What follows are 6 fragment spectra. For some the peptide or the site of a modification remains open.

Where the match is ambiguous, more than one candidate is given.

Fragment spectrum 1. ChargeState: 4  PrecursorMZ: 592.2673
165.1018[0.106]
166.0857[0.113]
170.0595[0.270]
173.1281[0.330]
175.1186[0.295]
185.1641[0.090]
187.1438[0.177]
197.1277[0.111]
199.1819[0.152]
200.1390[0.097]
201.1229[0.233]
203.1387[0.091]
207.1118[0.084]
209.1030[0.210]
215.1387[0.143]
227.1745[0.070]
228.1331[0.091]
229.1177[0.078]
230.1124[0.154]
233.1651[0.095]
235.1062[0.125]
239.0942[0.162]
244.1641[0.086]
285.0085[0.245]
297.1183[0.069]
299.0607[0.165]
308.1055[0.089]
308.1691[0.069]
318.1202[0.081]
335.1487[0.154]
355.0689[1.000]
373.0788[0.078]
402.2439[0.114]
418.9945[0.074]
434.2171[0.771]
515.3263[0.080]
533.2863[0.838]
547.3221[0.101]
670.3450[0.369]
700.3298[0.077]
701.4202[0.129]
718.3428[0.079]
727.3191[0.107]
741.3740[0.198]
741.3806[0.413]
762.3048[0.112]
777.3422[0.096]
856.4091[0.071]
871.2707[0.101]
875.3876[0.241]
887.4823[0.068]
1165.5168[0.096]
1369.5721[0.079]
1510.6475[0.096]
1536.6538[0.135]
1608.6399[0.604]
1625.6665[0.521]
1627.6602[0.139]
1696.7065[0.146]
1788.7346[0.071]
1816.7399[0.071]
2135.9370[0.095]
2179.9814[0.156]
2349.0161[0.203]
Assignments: 173.1281 [internal TV-CO], 175.1186 [y1], 199.1819 [internal LL-CO], 200.1390 [internal NL-CO], 201.1229 [internal TV], 209.1030 [internal AH], 227.1745 [internal LL], 228.1331 [internal NL], 229.1177 [internal LD], 308.1691 [internal AHV], 318.1202 [y2-NH3], 335.1487 [y2], 434.2171 [y3], 533.2863 [y4], 670.3450 [y5], 727.3191 [y18+++], 741.3806 [y6], 856.4091 [y7], 871.2707 [b7], 1510.6475 [b12], 1608.6399 [b13-NH3], 1625.6665 [b13], 1696.7065 [b14], 1816.7399 [b15-NH3], 2179.9814 [y18]
Call: WGTVC(+57.02)DNLWNLLDAHVVC(+57.02)R with a calcium ion in place of two protons (+37.947 Da); the site is not settled
Reliability: 0.90

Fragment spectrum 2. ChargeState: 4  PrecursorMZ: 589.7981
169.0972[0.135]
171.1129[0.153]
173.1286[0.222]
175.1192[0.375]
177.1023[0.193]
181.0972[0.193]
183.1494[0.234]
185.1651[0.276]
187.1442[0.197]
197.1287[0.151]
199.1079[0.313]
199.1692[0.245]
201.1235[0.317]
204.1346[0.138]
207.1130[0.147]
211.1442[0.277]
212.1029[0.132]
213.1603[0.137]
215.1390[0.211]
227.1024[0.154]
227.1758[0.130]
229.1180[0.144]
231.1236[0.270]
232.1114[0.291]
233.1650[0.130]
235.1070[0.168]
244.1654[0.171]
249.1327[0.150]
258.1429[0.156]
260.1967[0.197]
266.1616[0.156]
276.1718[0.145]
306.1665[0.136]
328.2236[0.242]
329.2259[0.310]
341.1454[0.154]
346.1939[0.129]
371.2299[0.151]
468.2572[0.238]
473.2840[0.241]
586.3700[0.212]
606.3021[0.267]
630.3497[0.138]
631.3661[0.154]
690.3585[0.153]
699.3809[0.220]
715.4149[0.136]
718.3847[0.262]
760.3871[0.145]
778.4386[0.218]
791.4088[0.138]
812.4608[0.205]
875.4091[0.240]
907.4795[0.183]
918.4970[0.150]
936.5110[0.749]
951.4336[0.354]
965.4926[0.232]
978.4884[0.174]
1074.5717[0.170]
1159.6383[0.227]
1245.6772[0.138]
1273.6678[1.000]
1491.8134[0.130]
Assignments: none made
Call: no reliable match

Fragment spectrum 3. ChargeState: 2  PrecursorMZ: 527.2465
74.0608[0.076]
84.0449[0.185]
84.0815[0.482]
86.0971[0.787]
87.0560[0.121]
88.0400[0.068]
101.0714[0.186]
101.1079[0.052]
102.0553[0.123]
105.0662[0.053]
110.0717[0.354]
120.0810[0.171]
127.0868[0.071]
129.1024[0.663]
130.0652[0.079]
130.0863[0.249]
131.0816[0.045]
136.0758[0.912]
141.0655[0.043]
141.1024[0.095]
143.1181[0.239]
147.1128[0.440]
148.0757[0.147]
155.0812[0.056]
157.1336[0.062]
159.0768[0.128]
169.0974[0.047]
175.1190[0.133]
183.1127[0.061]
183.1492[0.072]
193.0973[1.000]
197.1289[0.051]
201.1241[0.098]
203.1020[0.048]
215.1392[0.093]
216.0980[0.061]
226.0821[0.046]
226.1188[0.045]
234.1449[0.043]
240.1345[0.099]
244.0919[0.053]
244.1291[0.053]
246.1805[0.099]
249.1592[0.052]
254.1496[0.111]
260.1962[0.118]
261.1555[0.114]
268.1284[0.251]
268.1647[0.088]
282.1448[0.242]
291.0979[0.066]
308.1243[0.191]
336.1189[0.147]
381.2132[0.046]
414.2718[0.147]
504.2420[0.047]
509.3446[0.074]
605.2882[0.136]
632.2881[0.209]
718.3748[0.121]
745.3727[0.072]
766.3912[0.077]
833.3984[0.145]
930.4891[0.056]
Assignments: 74.0608 [immonium T], 84.0449 [immonium E-H2O], 84.0815 [immonium K-NH3], 86.0971 [immonium L/I], 87.0560 [immonium N], 88.0400 [immonium D], 101.1079 [immonium K], 102.0553 [immonium E], 129.1024 [y1-H2O], 130.0863 [y1-NH3], 136.0758 [immonium Y], 147.1128 [y1], 193.0973 [a1], 197.1289 [internal LT-H2O], 215.1392 [internal LT], 216.0980 [internal TN], 226.0821 [internal NE-H2O], 244.0919 [internal NE], 244.1291 [y2-NH3], 261.1555 [y2], 308.1243 [a2], 336.1189 [b2], 504.2420 [y4], 605.2882 [y5], 718.3748 [y6], 833.3984 [y7]
Call: (+57.02)-YDLTNENK
Reliability: 0.85
Not ruled out: something unlisted (0.15)

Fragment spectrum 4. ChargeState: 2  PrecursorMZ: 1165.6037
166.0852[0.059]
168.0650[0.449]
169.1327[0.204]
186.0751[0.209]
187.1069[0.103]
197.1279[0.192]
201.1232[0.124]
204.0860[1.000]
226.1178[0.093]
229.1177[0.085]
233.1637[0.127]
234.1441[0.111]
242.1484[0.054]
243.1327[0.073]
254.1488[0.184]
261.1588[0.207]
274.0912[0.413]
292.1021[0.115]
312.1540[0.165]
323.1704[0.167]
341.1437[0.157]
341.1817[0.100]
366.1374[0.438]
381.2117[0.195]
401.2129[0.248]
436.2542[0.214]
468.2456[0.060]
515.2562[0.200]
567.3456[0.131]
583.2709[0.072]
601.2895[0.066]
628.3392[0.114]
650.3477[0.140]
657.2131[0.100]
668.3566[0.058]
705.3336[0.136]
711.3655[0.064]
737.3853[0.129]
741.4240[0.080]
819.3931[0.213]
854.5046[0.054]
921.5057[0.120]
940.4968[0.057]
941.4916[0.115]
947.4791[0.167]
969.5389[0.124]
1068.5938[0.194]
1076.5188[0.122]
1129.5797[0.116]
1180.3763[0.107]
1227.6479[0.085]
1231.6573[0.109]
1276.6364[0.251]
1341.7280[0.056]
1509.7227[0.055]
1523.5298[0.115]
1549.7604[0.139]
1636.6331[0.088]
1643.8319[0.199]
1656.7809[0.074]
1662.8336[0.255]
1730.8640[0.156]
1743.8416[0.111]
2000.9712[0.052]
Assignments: 166.0852 [y1], 187.1069 [a2], 312.1540 [b3], 468.2456 [b5], 650.3477 [b7-H2O], 668.3566 [b7], 819.3931 [y7], 947.4791 [y8], 1076.5188 [y9], 1276.6364 [y11], 1549.7604 [y13], 1662.8336 [y14]
Call: DVPVGSIIC(+57.02)ITVEKPQDIEAF
Reliability: 0.99

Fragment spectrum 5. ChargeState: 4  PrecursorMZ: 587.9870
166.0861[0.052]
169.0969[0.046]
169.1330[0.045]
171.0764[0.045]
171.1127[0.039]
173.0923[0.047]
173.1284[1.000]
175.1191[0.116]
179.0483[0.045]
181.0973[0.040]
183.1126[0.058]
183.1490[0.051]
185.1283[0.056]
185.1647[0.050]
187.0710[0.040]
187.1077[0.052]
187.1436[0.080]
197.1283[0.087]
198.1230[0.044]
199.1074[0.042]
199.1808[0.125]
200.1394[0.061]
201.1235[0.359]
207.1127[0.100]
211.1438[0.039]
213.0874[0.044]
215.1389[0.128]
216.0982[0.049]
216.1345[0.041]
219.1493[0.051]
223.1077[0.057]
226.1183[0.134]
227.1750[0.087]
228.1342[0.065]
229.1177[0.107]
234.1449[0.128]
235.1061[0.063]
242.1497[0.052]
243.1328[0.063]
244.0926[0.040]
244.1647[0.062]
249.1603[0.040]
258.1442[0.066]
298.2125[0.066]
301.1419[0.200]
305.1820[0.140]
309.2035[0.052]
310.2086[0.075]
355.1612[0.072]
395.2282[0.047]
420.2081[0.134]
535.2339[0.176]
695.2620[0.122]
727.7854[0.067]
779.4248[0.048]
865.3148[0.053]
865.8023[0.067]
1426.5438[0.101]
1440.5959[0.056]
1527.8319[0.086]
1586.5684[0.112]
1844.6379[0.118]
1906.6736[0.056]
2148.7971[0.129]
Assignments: 173.1284 [a2], 183.1126 [b2-H2O], 201.1235 [b2], 216.1345 [y2-H2O], 234.1449 [y2], 305.1820 [y3], 355.1612 [internal PQE], 420.2081 [y4], 535.2339 [y5], 695.2620 [y6], 1906.6736 [y14-NH3], 2148.7971 [y16]
Call: SLPQEWLWC(+57.02)ETWC(+57.02)DDASK with a calcium ion in place of two protons (+37.947 Da); the site is not settled
Reliability: 0.40
Not ruled out: something unlisted (0.60)

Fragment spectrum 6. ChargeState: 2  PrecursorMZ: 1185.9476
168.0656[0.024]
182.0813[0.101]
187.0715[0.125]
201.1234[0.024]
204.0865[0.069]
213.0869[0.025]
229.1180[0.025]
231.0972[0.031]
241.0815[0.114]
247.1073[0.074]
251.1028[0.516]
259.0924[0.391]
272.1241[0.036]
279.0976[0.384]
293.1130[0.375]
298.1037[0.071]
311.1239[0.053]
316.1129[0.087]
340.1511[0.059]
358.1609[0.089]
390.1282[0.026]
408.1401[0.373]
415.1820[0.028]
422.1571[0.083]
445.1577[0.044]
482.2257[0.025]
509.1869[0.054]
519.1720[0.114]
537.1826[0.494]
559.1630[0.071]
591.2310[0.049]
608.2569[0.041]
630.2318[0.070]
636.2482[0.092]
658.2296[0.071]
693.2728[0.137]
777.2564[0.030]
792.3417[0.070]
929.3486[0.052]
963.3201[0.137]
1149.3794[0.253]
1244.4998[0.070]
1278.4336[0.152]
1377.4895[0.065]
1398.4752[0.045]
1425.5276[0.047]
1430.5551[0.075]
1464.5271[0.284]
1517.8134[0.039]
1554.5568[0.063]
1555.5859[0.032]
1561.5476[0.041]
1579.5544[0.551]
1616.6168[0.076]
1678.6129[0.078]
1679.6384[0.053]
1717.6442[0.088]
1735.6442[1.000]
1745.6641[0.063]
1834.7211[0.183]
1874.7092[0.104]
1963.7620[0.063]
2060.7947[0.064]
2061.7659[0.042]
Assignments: none made
Call: none found

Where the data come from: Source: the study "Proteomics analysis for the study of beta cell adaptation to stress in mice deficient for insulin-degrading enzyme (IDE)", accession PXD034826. The biological material was derived from Mus musculus. The study asks how deficiency of insulin-degrading enzyme (IDE) affects protein homeostasis and the unfolded protein response in pancreatic beta cells. Islets from three IDE knockout and three wild-type non-obese diabetic (NOD) mice were compared by label-free proteomics, each sample injected three times. Islets (~100 per mouse) lysed in RIPA, ethanol-precipitated, reduced/alkylated (TCEP/CAA), trypsin digested; nanoLC on 50 cm C18 column, 180 min gradient, Q Exactive Plus, top-10 data-dependent HCD, triplicate injections. Digestion of the proteins employed trypsin. Multiply charged fragments may be listed at their singly charged m/z, since the data were charge-deconvoluted.